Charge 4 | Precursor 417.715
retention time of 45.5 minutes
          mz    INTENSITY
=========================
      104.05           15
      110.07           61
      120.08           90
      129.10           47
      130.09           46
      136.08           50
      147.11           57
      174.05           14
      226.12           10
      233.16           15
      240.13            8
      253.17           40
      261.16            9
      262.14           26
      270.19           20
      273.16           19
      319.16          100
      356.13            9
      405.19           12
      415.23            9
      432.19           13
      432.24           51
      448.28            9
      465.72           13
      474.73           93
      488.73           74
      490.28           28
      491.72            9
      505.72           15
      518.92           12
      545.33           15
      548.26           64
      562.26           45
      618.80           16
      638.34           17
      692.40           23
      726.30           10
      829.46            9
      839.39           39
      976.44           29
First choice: LRYGMW[Dioxidation]HFLLGDK
Probability: 80%
Close rivals: LRYGM[Dioxidation]WHFLLGDK (5%)
Source protein: NADH dehydrogenase [ubiquinone] 1 alpha subcomplex subunit 10, mitochondrial (NDUFA10, O95299)
Labelled peaks under the best match: 147.11 is y1, 262.14 is y2, 319.16 is y3, 432.24 is y4, 545.33 is y5, 692.40 is y6, 829.46 is y7, 415.23 is y7^2+, 518.92 is y12^3+, 270.19 is b2, 490.28 is b4, 839.39 is b6, 976.44 is b7, 488.73 is b7^2+, 562.26 is b8^2+, 618.80 is b9^2+, 129.10 is y1-18, 130.09 is y1-17, 253.17 is b2-17, 233.16 is internal-FL-28, 261.16 is internal-FL, 356.13 is internal-W[Dioxidation]H, 104.05 is imm(M), 110.07 is imm(H), 120.08 is imm(F), 136.08 is imm(Y)

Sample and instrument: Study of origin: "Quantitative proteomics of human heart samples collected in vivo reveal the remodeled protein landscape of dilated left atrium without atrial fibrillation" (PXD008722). Source species: Homo sapiens. Sample conditions: material: right atrium biopsy; clinical group: mitral valve regurgitation; fraction: 7. Peptides were generated by digestion with trypsin. Measured on Q Exactive (HCD).